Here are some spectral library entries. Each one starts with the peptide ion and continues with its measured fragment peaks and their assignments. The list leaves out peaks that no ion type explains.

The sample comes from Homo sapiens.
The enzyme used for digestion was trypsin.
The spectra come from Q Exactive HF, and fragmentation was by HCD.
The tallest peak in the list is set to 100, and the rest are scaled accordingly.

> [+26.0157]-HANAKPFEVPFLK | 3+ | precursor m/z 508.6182
110.072 53 imm H
120.081 61 imm F
129.103 100 y1-H2O
130.087 44 y1-NH3
136.087 16 a1
147.113 54 y1
164.082 13 b1
235.121 15 b2
260.197 18 y2
349.161 28 b3
374.173 13 int PFE
420.199 25 b4
431.245 15 y7-H2O(2+)
504.320 40 y4
510.767 17 b9(2+)
548.295 13 b5
879.501 16 y7
976.552 16 y8
P(correct): 0.85